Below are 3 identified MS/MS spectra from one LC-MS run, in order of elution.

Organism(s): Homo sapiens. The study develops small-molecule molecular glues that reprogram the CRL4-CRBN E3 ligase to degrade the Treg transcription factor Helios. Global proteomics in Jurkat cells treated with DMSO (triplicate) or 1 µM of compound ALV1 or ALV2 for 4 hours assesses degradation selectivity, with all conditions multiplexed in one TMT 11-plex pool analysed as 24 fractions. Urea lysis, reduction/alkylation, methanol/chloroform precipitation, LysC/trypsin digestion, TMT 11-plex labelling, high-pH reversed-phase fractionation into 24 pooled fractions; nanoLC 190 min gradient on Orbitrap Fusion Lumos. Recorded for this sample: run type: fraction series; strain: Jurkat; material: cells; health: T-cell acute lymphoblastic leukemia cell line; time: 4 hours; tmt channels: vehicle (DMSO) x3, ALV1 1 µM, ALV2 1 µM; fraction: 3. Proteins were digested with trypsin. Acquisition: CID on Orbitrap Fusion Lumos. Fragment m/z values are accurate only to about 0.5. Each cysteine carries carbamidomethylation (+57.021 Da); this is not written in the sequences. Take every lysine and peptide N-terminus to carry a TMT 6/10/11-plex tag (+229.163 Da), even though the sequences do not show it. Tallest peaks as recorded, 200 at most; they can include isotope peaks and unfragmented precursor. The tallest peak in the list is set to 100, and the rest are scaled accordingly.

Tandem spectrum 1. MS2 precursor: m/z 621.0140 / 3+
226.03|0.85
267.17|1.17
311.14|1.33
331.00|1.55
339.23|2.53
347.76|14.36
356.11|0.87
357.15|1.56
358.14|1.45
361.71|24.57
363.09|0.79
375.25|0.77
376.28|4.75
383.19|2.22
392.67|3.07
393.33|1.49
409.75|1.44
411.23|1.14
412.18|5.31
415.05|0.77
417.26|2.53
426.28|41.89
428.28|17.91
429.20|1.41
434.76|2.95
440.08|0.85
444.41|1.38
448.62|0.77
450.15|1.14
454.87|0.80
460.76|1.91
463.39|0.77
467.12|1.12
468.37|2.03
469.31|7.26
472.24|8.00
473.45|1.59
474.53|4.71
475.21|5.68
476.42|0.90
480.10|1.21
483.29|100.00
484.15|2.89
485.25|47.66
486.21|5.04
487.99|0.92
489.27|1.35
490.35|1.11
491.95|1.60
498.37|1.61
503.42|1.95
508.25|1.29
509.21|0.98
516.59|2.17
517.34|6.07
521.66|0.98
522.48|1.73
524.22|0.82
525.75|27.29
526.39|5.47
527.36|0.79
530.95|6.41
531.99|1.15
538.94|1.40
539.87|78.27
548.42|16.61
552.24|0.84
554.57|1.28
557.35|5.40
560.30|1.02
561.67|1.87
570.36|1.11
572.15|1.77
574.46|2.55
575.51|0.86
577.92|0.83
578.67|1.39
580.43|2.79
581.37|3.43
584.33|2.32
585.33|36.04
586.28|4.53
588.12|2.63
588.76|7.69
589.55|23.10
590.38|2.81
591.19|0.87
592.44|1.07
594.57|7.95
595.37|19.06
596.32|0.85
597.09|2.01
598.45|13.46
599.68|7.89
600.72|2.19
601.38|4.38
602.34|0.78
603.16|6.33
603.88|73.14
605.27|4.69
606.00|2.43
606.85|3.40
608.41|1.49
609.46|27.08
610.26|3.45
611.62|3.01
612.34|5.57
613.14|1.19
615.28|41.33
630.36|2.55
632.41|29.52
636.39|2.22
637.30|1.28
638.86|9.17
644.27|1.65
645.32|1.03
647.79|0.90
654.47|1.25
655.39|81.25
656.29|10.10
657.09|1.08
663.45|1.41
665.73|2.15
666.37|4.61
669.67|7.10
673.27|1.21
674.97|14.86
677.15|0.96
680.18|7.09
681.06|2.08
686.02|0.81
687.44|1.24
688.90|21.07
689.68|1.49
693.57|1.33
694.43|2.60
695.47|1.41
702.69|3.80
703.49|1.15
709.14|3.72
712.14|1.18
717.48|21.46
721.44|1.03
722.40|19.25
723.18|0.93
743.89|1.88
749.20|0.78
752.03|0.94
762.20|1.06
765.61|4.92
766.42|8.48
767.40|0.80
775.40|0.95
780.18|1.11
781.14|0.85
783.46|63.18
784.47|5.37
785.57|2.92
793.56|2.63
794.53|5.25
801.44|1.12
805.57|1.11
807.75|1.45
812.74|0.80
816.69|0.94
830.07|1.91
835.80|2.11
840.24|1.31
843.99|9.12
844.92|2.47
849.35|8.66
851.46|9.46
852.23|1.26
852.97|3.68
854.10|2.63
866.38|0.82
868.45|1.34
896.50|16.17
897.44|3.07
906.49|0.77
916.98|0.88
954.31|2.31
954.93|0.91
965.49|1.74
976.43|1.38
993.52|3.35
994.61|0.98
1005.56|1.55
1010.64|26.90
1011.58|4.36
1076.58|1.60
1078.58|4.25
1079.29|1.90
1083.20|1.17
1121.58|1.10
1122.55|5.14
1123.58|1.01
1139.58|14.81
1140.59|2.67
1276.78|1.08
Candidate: QNLHENLQGLGPGVR
Probability: 99%
Explained intensity: 64%
Bonds covered: 12 of 14
Residues the ladder does not order: Q1-N2, P12-G13
Ions assigned: 361.71 b4(2+), 426.28 b5(2+) or y12(3+), 428.28 y4, 429.20 y4 iso1, 472.24 b2, 483.29 b6(2+), 485.25 y5, 486.21 y5 iso1, 539.87 b7(2+), 557.35 a3, 581.37 y6-NH3, 585.33 b3, 586.28 b3 iso1, 598.45 y6, 603.88 b8(2+), 615.28 parent-H2O(3+), 632.41 b9(2+), 638.86 y12(2+), 655.39 y7, 656.29 y7 iso1, 688.90 b10(2+), 717.48 b11(2+), 722.40 b4, 783.46 y8, 784.47 y8 iso1, 794.53 b13(2+), 843.99 b14(2+), 851.46 b5, 896.50 y9, 897.44 y9 iso1, 1010.64 y10, 1011.58 y10 iso1, 1078.58 b7, 1139.58 y11, 1140.59 y11 iso1

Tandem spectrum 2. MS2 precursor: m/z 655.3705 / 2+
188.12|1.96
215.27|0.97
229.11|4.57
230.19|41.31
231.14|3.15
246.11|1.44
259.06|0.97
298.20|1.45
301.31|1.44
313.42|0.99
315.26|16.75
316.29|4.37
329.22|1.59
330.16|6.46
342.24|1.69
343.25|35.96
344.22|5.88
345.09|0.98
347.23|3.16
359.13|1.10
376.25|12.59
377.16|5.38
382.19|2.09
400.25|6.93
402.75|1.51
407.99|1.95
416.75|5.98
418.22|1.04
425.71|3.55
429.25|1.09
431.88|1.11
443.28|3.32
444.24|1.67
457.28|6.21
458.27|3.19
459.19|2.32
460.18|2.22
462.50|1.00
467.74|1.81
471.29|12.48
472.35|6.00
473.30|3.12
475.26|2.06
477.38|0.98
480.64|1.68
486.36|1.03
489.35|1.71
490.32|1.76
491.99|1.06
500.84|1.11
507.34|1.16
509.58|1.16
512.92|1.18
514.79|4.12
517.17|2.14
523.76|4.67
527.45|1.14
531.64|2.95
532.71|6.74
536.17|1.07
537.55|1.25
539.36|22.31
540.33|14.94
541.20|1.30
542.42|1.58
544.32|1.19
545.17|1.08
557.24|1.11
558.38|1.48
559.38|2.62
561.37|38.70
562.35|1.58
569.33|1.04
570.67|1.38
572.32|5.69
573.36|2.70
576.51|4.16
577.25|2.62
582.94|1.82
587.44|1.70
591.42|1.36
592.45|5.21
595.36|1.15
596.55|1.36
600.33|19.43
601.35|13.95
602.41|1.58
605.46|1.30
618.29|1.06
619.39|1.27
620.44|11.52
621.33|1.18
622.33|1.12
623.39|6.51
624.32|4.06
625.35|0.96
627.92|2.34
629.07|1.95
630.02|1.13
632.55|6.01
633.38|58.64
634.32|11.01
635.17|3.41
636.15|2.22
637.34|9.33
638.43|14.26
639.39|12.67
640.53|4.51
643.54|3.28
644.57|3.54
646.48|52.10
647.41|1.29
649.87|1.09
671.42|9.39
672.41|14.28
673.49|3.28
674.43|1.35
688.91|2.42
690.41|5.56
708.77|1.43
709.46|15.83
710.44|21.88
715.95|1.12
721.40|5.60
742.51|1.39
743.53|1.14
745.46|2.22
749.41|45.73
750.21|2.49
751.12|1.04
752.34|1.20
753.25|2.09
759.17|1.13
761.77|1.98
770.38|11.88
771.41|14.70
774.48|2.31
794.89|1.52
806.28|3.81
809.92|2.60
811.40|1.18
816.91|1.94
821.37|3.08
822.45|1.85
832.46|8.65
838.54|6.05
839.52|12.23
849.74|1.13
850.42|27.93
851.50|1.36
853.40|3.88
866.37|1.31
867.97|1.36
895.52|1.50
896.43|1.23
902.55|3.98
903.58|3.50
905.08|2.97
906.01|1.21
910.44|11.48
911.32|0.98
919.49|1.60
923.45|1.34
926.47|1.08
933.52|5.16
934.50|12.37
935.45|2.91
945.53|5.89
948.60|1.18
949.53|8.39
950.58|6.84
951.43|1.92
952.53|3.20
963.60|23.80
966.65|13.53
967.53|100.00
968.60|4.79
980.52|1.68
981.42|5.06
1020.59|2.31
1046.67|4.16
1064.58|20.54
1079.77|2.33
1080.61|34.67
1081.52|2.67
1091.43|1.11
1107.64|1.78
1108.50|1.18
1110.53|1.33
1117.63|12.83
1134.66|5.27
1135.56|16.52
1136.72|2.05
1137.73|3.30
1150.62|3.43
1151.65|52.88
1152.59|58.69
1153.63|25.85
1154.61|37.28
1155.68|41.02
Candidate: LGGYETITAR
Probability: 99%
Explained intensity: 36%
Bonds covered: 9 of 9
Residues the ladder does not order: none
Ions assigned: 229.11 y2-NH3, 315.26 a1, 330.16 y3-NH3, 343.25 b1, 347.23 y3, 382.19 b2-H2O, 400.25 b2, 443.28 y4-NH3, 457.28 b3, 561.37 y5, 562.35 y5 iso1, 592.45 a4, 620.44 b4, 621.33 b4 iso1, 646.48 parent-H2O(2+), 672.41 y6-H2O, 673.49 y6-H2O iso1, 690.41 y6, 721.40 a5, 749.41 b5, 832.46 b6-H2O, 850.42 b6, 851.50 b6 iso1, 853.40 y7, 910.44 y8, 911.32 y8 iso1, 945.53 b7-H2O, 949.53 y9-H2O, 963.60 b7, 967.53 y9, 968.60 y9 iso1, 1064.58 b8, 1117.63 b9-H2O, 1135.56 b9, 1136.72 b9 iso1

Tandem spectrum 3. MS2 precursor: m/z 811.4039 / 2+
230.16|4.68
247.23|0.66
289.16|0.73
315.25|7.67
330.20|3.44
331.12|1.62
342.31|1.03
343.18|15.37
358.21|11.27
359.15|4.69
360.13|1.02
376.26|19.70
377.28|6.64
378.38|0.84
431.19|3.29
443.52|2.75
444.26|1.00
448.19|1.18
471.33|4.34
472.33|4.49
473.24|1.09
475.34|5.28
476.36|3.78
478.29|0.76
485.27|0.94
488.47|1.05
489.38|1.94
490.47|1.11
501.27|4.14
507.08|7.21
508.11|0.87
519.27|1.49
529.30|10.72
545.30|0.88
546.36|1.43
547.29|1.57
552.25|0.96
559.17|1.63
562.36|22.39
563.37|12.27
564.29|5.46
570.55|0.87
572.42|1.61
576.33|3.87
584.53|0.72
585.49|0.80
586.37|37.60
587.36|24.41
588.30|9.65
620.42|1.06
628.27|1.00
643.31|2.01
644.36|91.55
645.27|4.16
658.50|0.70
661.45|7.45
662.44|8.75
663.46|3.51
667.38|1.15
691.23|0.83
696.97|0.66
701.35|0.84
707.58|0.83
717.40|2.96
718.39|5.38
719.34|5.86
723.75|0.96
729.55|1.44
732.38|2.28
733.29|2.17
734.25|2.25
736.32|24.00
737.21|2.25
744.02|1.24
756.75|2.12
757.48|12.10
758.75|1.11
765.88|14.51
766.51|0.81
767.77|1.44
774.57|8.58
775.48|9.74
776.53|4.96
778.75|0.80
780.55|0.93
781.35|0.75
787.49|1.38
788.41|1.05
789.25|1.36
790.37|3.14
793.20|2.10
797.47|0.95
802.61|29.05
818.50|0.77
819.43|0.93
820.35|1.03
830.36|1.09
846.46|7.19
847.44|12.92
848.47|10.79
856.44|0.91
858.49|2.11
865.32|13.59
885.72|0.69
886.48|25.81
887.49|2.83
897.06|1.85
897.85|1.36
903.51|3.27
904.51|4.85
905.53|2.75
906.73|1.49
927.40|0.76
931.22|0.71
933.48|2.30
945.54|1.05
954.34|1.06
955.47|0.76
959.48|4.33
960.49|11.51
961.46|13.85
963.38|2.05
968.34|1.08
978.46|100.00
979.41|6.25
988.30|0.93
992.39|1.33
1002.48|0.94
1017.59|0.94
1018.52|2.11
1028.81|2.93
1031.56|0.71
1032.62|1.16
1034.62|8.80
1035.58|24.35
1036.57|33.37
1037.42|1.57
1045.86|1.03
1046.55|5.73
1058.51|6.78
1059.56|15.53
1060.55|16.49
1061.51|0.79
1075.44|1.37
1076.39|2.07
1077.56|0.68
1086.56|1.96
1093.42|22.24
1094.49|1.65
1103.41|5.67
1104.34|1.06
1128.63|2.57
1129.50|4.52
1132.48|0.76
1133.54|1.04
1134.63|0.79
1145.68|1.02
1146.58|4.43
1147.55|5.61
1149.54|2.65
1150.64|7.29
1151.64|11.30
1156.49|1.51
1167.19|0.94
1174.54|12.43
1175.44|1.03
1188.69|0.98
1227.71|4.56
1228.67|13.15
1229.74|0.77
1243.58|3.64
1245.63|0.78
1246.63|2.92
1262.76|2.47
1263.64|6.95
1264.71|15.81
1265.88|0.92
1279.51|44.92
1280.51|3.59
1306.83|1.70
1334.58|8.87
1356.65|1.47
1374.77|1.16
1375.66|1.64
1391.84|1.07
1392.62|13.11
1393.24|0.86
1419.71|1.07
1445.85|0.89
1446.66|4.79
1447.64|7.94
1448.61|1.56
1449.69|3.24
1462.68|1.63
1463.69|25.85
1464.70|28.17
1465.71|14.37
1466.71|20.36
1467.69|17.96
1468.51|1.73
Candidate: LWDIECGACLR
Probability: 99%
Explained intensity: 40%
Bonds covered: 9 of 10
Residues the ladder does not order: G7-A8
Ions assigned: 315.25 a1, 343.18 b1, 431.19 y3-NH3, 529.30 b2, 576.33 y5, 644.36 b3, 645.27 b3 iso1, 719.34 y6-NH3, 736.32 y6, 737.21 y6 iso1, 757.48 b4, 802.61 parent-H2O(2+), 858.49 a5, 865.32 y7, 886.48 b5, 887.49 b5 iso1, 960.49 y8-H2O, 961.46 y8-NH3, 978.46 y8, 979.41 y8 iso1, 1018.52 a6, 1046.55 b6, 1076.39 y9-NH3, 1077.56 y9-NH3 iso1, 1093.42 y9, 1094.49 y9 iso1, 1146.58 a8, 1174.54 b8, 1175.44 b8 iso1, 1279.51 y10, 1280.51 y10 iso1, 1334.58 b9, 1447.64 b10, 1448.61 b10 iso1